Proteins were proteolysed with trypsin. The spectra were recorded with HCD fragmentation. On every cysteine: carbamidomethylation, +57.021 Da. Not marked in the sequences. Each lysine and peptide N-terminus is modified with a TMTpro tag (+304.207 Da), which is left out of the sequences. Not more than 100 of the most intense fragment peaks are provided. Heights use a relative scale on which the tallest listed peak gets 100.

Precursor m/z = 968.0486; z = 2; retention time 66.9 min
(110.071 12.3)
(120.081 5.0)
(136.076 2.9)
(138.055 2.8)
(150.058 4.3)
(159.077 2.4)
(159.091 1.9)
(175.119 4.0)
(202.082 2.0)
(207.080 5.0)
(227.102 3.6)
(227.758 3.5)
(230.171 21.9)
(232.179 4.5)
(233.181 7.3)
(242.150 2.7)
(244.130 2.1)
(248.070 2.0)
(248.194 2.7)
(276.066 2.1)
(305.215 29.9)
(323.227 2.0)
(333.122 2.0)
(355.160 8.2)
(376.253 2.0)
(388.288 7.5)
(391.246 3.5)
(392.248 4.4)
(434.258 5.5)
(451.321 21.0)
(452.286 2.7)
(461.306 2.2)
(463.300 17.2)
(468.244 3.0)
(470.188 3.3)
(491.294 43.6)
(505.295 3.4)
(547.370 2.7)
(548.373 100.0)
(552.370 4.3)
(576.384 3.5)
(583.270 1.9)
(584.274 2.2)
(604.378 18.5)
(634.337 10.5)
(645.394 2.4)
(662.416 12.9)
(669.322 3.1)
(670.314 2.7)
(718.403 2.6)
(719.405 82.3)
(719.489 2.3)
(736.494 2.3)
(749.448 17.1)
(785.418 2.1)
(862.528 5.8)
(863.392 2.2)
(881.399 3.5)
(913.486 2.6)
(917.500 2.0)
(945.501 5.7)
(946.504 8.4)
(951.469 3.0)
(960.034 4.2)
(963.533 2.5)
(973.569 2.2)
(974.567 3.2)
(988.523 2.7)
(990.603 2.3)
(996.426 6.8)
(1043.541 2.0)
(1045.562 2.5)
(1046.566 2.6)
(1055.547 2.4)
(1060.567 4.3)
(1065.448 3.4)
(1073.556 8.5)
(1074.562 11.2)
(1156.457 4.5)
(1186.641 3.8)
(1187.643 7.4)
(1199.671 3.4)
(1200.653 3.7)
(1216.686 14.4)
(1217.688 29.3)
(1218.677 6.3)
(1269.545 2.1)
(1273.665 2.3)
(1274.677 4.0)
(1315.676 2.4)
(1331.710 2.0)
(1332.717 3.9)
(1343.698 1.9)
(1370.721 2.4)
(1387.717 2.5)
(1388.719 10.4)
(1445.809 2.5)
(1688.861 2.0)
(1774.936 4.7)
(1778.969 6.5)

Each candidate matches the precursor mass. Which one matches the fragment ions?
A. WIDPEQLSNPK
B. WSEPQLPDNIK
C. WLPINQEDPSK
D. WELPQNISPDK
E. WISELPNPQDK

Answer: A, WIDPEQLSNPK. b and y ions matched: 15 for A, 3 for B, 4 for C, 2 for D and 4 for E.

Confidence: 99%
Explained peaks: 159.091 [immonium W], 202.082 [internal SN], 227.102 [internal PE], 242.150 [internal QL], 305.215 [whole tag], 355.160 [internal PEQ], 451.321 [y1], 463.300 [a1], 468.244 [internal PEQL], 470.188 [internal DPEQ], 491.294 [b1], 548.373 [y2], 576.384 [a2], 604.378 [b2], 645.394 [y3-NH3], 662.416 [y3], 669.322 [internal PEQLSN], 719.405 [b3], 749.448 [y4], 862.528 [y5], 917.500 [a5], 945.501 [b5], 973.569 [y6-NH3], 1045.562 [a6], 1046.566 [a6 iso1], 1055.547 [b6-H2O], 1073.556 [b6], 1074.562 [b6 iso1], 1186.641 [b7], 1216.686 [y8], 1273.665 [b8], 1331.710 [y9], 1387.717 [b9]